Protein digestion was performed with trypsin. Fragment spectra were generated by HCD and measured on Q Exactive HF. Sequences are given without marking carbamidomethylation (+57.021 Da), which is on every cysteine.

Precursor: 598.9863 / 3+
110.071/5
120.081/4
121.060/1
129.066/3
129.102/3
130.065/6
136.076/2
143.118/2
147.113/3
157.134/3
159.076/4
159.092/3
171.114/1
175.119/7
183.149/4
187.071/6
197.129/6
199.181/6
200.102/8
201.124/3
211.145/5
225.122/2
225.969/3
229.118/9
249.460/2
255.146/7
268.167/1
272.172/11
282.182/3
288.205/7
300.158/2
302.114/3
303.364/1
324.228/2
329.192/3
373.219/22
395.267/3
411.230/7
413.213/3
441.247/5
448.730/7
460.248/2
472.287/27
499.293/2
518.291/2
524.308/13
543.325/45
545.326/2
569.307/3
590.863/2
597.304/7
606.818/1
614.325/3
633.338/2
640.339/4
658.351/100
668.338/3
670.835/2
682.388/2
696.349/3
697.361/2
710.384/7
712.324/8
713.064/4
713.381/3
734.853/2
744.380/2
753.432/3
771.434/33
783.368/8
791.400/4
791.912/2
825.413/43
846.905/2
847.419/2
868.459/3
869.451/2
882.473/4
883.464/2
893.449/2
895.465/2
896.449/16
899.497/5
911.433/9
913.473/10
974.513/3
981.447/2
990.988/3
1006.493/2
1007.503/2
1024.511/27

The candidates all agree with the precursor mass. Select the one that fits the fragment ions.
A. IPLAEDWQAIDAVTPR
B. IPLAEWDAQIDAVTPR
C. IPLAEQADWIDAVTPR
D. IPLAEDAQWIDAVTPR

Answer: B (IPLAEWDAQIDAVTPR). Matched b and y ion counts: 13 for A, 16 for B, 12 for C and 13 for D.

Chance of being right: 0.98
Assignments: [(175.119, "y1"), (272.172, "y2"), (373.219, "y3"), (472.287, "y4"), (543.325, "y5"), (658.351, "y6"), (771.434, "y7"), (899.497, "y8"), (211.145, "b2"), (324.228, "b3"), (395.267, "b4"), (524.308, "b5"), (710.384, "b6"), (825.413, "b7"), (896.449, "b8"), (1024.511, "b9"), (255.146, "y2-NH3"), (640.339, "y6-H2O"), (753.432, "y7-H2O"), (882.473, "y8-NH3"), (441.247, "y8-H2O²⁺"), (1006.493, "b9-H2O"), (183.149, "a2"), (682.388, "a6"), (868.459, "a8"), (143.118, "int. AV-CO"), (159.076, "int. DA-CO"), (171.114, "int. AV"), (187.071, "int. DA"), (200.102, "int. AQ"), (201.124, "int. VT"), (229.118, "int. ID"), (282.182, "int. PLA"), (302.114, "int. WD"), (597.304, "int. PLAEW"), (159.092, "immonium W"), (1007.503, "b9-H2O M+1")]